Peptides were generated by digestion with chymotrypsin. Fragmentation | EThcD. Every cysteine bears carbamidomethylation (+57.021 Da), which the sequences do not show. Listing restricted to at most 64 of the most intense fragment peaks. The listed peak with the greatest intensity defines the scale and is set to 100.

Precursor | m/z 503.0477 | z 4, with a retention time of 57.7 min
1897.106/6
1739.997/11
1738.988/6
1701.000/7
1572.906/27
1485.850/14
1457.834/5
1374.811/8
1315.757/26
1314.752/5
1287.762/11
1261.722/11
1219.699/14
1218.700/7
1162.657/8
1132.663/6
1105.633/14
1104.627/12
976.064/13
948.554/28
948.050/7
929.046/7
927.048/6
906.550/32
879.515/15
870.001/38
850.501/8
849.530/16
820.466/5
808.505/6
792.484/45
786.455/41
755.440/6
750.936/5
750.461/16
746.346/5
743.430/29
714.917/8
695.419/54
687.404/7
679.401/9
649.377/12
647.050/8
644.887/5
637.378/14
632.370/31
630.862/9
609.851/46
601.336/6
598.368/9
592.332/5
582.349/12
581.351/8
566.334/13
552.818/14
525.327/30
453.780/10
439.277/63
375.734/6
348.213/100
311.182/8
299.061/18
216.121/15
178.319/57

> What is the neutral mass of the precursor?
The calculation (m/z − 1.00728) × 4 returns 2008.162 Da.

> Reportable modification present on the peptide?
No reportable modification.

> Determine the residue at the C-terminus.
L/I, leucine or isoleucine.

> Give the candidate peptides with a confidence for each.
1. HVGKTPIVGQPSIPGGPVRL	99%

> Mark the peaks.
348.213: y7^2+, 439.277: c4, 695.419: y7, 609.851: c12^2+, 792.484: z8, 786.455: z16^2+, 870.001: c18^2+, 906.550: c9, 632.370: c19^3+, 525.327: z5, 743.430: c15^2+, 1572.906: z16+H, 750.461: c7, 849.530: c8, 879.515: z9, 552.818: z11^2+, 637.378: c6, 1485.850: c15, 1105.633: z11+H, 566.334: c11^2+, 582.349: z6, 1104.627: z11, 1261.722: z13+H, 1739.997: c18 13C, 453.780: c9^2+, 679.401: z7, 630.862: z13^2+, 598.368: y6, 1162.657: z12+H, 850.501: z17^2+, 1374.811: z14+H, 714.917: c14^2+, 311.182: c3, 687.404: z14^2+, 1701.000: z17+H, 1218.700: c12, 948.050: c19^2+, 808.505: y8, 375.734: c7^2+, 601.336: b12^2+, 1738.988: c18, 592.332: b12-H2O^2+, 820.466: c17^2+, 1314.752: b13